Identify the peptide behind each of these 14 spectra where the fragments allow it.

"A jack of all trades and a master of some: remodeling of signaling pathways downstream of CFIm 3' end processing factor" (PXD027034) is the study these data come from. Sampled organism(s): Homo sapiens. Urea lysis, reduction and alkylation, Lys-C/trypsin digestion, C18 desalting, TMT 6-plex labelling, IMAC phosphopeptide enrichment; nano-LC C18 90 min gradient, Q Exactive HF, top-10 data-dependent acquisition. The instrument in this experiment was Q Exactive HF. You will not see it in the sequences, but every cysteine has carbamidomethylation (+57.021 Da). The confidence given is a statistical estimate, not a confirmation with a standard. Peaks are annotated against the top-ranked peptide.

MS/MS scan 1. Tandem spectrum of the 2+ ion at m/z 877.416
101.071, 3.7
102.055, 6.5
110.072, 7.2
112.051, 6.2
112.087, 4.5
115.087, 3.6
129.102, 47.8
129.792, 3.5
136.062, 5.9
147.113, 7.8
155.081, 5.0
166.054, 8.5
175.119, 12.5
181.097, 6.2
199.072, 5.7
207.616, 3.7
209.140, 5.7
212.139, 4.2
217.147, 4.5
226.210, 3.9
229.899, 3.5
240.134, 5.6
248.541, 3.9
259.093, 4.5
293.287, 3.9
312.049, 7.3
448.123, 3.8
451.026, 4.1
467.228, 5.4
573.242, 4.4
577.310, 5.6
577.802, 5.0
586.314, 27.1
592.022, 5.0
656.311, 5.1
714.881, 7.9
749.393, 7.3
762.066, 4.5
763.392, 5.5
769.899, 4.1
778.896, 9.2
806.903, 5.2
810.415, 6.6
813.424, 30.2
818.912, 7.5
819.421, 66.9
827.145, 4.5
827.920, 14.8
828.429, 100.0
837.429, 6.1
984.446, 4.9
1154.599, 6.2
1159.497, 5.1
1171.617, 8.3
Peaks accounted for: no assignments
Putative peptide: no reliable match

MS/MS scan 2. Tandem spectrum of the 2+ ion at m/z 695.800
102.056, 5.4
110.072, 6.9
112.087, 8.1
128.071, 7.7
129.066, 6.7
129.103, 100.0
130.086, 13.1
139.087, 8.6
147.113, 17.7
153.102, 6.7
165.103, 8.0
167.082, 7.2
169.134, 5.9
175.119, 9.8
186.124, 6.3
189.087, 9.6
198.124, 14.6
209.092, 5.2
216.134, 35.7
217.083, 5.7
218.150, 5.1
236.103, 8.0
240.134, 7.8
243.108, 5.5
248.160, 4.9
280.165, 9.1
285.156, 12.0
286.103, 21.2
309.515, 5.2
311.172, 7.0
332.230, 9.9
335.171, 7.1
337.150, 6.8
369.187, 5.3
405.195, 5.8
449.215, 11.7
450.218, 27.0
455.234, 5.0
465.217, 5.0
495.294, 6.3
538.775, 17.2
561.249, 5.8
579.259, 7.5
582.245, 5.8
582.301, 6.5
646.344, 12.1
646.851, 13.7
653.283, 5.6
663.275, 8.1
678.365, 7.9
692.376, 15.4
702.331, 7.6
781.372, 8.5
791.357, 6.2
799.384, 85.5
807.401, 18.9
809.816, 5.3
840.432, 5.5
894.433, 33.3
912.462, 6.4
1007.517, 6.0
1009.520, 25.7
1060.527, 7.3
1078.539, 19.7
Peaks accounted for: no assignments
Putative peptide: unassigned

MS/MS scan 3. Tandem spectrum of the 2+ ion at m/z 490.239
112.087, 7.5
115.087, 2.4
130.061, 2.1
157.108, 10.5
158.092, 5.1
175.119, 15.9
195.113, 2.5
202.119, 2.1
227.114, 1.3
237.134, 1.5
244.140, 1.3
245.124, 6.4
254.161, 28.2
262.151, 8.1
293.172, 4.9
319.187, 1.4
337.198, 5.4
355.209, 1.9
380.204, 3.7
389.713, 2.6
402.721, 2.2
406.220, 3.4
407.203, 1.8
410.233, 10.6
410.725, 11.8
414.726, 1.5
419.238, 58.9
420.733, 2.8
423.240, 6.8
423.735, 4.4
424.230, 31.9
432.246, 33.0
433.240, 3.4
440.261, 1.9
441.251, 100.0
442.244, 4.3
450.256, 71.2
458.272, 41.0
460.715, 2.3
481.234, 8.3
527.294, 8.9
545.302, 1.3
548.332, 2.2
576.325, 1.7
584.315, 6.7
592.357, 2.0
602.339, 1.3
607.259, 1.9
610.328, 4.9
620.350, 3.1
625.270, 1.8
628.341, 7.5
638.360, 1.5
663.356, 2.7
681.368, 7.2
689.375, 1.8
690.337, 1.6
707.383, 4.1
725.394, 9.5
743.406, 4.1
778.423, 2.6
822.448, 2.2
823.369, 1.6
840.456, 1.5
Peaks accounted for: 112.087 is immonium R-NH3 | 157.108 is y1-H2O+ | 158.092 is y1-NH3+ | 175.119 is y1+ | 244.140 is y2-H2O+ | 245.124 is y2-NH3+ | 262.151 is y2+ | 355.209 is b4-H3PO4+ | 441.251 is parent-H3PO4++ | 481.234 is parent-H2O++ | 527.294 is y4+ | 610.328 is y5-H2O+ | 620.350 is b6-H3PO4+ | 628.341 is y5+ | 707.383 is b7-H3PO4+
Putative peptide: AS(ph)LTKHSR 90%; else ASLT(ph)KHSR 5%
PTMs: phosphorylation on S2
Calculated mass: 978.4648 Da

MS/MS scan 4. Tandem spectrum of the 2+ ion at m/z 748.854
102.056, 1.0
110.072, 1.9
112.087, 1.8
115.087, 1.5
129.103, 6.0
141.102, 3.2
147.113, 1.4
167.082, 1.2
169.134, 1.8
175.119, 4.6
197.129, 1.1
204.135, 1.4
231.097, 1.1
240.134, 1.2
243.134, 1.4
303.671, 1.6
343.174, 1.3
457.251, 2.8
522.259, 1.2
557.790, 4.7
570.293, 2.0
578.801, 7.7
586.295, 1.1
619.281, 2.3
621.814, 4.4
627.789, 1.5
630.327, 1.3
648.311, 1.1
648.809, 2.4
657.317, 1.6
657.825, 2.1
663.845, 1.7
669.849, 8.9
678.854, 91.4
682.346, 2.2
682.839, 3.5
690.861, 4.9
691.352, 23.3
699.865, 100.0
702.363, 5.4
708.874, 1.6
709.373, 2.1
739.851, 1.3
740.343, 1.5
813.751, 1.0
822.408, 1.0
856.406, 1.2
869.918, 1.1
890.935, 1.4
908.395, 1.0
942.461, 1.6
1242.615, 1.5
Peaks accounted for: no assignments
Putative peptide: none found

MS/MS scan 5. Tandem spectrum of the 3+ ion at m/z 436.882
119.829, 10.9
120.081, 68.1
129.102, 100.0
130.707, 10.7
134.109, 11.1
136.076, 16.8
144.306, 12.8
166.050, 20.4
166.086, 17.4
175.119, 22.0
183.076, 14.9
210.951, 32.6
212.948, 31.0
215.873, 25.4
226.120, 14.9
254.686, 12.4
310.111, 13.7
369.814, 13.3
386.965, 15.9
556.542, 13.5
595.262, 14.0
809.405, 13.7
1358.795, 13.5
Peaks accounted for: no assignments
Putative peptide: not identified

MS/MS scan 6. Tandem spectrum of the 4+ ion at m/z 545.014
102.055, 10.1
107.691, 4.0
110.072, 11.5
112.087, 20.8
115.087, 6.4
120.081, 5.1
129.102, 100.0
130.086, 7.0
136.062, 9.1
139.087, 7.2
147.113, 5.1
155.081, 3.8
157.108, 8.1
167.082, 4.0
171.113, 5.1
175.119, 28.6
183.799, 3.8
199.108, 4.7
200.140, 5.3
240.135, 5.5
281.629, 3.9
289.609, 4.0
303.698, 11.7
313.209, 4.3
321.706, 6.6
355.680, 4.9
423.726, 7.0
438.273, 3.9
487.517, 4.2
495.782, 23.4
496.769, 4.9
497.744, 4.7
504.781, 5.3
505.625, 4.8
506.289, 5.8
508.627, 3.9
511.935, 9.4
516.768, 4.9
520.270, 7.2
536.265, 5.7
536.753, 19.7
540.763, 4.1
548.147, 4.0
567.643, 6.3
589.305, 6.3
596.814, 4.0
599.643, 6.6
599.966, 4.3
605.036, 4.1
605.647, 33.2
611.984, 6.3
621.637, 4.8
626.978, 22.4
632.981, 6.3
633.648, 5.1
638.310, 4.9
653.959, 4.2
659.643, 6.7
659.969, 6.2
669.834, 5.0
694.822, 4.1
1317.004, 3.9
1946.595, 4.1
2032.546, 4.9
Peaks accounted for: no assignments
Putative peptide: unknown

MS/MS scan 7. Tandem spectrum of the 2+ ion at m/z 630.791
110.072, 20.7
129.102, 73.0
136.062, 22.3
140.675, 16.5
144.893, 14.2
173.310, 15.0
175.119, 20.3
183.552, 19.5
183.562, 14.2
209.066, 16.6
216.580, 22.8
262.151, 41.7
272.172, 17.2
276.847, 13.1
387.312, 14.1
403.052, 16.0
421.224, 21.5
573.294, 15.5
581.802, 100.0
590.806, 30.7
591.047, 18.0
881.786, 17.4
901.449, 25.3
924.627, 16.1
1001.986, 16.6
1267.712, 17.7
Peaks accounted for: no assignments
Putative peptide: no peptide assigned

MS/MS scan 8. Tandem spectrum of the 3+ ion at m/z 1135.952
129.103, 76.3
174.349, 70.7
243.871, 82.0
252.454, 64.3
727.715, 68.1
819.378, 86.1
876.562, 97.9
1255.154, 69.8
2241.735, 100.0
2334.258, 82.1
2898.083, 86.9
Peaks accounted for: no assignments
Putative peptide: no peptide assigned

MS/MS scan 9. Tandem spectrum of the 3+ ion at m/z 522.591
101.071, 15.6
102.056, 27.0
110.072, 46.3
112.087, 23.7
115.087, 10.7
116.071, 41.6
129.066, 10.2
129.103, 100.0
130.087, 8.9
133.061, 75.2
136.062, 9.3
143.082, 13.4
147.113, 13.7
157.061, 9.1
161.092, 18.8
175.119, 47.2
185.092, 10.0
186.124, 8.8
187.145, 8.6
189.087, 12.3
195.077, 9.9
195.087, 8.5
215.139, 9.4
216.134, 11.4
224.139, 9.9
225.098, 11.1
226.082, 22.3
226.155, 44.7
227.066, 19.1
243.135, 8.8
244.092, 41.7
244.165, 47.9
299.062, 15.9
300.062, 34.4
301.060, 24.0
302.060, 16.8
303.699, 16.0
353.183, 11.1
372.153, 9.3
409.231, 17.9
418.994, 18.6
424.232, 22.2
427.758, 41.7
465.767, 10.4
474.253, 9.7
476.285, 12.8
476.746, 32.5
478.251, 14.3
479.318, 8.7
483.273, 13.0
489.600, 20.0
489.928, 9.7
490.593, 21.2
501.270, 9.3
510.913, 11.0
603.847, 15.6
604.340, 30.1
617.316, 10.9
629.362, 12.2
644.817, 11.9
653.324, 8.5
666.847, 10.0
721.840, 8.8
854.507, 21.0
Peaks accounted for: 101.071 is immonium Q | 102.056 is immonium E | 129.103 is y1-H2O+ | 130.087 is y1-NH3+ | 147.113 is y1+ | 226.082 is b2-H2O+ | 226.155 is y2-H2O+ | 227.066 is b2-NH3+ | 244.092 is b2+ | 244.165 is y2+ | 372.153 is b3+ | 427.758 is y8-H3PO4++ | 476.746 is y8++ | 489.928 is parent-H3PO4+++ | 501.270 is y5-H3PO4+ | 629.362 is y6-H3PO4+ | 653.324 is y11-NH3++ | 854.507 is y8-H3PO4+
Putative peptide: DQQLEPKKSTS(ph)PK 60%; else DQQLEPKKS(ph)TSPK 20%; else DQQLEPKKST(ph)SPK 15%

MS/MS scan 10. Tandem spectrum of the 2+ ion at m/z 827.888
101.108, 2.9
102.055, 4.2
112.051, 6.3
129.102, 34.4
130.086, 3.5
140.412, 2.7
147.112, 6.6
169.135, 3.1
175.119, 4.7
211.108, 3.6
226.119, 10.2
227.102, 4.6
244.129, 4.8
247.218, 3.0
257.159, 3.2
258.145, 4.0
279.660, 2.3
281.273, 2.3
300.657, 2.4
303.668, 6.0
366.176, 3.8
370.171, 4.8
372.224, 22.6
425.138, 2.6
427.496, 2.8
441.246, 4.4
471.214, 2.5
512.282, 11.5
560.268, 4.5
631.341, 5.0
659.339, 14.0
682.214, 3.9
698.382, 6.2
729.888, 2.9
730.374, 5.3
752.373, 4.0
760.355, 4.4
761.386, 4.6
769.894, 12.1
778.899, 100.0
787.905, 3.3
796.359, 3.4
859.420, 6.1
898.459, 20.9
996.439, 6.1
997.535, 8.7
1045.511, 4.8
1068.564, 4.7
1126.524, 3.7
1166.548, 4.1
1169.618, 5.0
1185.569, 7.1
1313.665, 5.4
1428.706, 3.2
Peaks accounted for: no assignments
Putative peptide: no confident match

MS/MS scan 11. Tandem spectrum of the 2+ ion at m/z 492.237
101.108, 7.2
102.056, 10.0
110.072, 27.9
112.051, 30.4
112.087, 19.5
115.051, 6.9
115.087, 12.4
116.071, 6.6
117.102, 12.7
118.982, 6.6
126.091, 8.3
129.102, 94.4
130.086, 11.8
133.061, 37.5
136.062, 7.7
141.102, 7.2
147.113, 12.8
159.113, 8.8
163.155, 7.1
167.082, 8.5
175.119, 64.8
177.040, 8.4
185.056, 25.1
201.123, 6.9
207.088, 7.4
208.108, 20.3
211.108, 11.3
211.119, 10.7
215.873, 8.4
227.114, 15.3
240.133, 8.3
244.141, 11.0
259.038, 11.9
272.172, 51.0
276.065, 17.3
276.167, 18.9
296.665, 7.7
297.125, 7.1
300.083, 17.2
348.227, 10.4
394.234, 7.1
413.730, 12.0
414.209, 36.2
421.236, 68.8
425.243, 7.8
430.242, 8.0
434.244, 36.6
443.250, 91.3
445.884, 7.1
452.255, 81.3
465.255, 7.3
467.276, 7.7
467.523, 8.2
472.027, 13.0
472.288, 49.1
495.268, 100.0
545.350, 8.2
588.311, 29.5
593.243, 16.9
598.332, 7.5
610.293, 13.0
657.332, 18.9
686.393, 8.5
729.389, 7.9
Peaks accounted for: no assignments
Putative peptide: no confident match

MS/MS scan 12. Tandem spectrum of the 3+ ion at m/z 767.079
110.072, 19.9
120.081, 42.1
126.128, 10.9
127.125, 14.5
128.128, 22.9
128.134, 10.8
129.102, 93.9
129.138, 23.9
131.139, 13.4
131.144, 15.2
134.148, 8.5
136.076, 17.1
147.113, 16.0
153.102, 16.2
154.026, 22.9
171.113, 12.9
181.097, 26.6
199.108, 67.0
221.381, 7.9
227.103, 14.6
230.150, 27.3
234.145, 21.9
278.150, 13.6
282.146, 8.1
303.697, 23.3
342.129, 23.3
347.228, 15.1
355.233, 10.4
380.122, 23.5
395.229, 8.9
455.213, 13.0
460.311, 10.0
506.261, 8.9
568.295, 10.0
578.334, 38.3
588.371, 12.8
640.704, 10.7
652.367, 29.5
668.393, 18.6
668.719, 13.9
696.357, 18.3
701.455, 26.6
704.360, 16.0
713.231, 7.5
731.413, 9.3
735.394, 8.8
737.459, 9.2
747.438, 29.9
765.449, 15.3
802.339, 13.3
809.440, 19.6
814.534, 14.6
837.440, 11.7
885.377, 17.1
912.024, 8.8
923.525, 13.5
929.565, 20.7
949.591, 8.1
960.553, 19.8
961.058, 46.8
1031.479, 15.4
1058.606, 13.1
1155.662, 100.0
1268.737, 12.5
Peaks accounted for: 129.102 is y1-H2O+ | 147.113 is y1+ | 154.026 is a1+ | 181.097 is b2-H3PO4+ | 234.145 is y2+ | 282.146 is b3-H3PO4+ | 342.129 is int PED | 347.228 is y3+ | 355.233 is int ILQ | 380.122 is b3+ | 455.213 is int IPED | 460.311 is y4+ | 568.295 is int PEDIL | 578.334 is y10++ | 588.371 is y5+ | 640.704 is y17+++ | 652.367 is int PPEVTK | 668.393 is int PEVTKI | 696.357 is int PEDILQ | 701.455 is y6+ | 704.360 is b7-H3PO4+ | 802.339 is b7+ | 814.534 is y7+ | 885.377 is b8-H2O+ | 912.024 is y16++ | 929.565 is y8+ | 960.553 is y17++ | 1031.479 is b9+ | 1058.606 is y9+ | 1155.662 is y10+ | 1268.737 is y11+
Putative peptide: T(ph)PTPPEVTKIPEDILQLLSK 50%; else TPT(ph)PPEVTKIPEDILQLLSK 45%

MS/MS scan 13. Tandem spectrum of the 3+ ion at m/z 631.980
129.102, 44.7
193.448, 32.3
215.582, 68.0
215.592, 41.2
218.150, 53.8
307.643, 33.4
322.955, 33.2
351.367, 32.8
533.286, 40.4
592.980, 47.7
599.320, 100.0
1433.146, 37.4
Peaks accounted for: no assignments
Putative peptide: no peptide assigned

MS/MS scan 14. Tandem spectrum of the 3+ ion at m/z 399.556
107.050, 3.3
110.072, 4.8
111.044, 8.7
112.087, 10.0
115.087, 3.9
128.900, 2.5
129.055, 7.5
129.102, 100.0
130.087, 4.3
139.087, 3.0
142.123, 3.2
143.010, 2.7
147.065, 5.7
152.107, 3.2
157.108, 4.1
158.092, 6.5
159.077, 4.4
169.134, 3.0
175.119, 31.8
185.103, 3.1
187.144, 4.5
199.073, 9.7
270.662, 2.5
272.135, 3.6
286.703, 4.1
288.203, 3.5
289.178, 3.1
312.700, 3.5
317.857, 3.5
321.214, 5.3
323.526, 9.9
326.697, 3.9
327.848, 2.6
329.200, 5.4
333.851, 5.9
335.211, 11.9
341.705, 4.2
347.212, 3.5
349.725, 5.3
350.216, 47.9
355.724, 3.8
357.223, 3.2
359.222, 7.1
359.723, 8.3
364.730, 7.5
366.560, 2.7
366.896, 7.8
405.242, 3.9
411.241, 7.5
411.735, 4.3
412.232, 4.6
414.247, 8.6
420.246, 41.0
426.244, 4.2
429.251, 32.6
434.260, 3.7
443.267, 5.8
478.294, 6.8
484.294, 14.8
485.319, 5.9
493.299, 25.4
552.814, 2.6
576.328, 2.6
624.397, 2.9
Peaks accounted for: 112.087 is immonium R-NH3 | 157.108 is y1-H2O+ | 158.092 is y1-NH3+ | 175.119 is y1+ | 286.703 is y4++ | 321.214 is y5-H3PO4++ | 364.730 is y6-H3PO4++ | 366.896 is parent-H3PO4+++ | 429.251 is y7-H3PO4++ | 493.299 is y8-H3PO4++
Putative peptide: LKESS(ph)LKRR 85%; else LKES(ph)SLKRR 15%
PTMs: phosphorylation on S5
Calculated mass: 1195.6438 Da